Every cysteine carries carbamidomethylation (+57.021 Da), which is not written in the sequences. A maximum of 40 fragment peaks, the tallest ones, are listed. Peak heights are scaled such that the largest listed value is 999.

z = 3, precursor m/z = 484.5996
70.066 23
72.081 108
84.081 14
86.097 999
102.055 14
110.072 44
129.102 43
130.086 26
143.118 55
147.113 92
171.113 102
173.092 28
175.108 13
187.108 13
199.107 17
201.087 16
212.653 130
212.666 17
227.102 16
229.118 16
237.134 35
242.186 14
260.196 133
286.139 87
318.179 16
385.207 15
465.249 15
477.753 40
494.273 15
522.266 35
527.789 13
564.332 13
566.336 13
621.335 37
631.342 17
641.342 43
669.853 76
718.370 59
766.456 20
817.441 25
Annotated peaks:
147.113	y1 +K
260.196	y2 +I
631.342	y6
718.370	y7 +S
817.441	y8 +V
477.753	y9^2 +H
641.342	y12^2 +DLV
669.853	y13^2 +G
171.113	b2 +LG
286.139	b3 +D
318.179	b6^2 +LVH
129.102	y1-H2O
130.086	y1-NH3
242.186	y2-H2O
143.118	a2
187.108	internal VS
229.118	internal DL
237.134	internal VH
385.207	internal GDLV
465.249	internal DLVH
72.081	V immonium
84.081	K-NH3 immonium
86.097	L/I immonium
110.072	H immonium
Best match: LGDLVHVSAANDIK
Confidence: 99%
Theoretical neutral mass: 1450.7780 Da | Explained intensity: 83% | Backbone bonds with an ion: 9 of 13 | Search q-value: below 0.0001 | Source protein: Transitional endoplasmic reticulum ATPase (CNAG_04851, J9VXL1) | Organism: Cryptococcus neoformans | Measured neutral mass: 1450.777 Da | Stretches of unproven order: L4-V5, A9-D12

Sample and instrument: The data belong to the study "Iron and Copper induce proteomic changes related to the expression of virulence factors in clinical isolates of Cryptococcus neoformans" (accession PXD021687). The sample was taken from Cryptococcus neoformans VNI. Recorded for this sample: strain: clinical isolate 2807 (VNI); material: cytoplasmic protein extract of yeast cells; medium: minimal medium. Enzyme: trypsin. What were the spectra measured on? Q Exactive HF.